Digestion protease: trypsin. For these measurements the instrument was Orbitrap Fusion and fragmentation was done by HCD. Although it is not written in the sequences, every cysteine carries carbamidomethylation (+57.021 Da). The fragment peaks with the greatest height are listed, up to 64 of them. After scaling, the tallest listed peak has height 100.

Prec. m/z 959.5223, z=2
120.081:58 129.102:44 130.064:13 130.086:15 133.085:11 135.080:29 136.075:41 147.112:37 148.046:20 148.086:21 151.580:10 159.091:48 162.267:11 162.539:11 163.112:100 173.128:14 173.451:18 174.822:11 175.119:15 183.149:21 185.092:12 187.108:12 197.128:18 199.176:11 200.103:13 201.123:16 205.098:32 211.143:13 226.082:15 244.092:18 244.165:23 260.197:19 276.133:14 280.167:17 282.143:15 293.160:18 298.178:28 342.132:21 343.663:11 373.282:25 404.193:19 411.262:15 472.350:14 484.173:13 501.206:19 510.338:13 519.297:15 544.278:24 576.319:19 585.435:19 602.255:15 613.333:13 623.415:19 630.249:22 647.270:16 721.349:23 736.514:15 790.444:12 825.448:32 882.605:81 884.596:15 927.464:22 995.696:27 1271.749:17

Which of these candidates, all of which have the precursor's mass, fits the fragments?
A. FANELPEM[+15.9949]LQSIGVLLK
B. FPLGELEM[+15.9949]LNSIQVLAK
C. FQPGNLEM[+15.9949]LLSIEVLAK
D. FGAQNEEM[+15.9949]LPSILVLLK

Option D.

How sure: confident, 99%
Assigned peaks: 147.112 [y1], 260.197 [y2], 373.282 [y3], 472.350 [y4], 585.435 [y5], 882.605 [y8], 995.696 [y9], 1271.749 [y11], 205.098 [b2], 276.133 [b3], 404.193 [b4], 647.270 [b6], 129.102 [y1-H2O], 130.086 [y1-NH3], 501.206 [b5-NH3], 630.249 [b6-NH3], 280.167 [int LPS-H2O], 298.178 [int LPS], 411.262 [int LPSI], 623.415 [int PSILVL], 120.081 [imm F]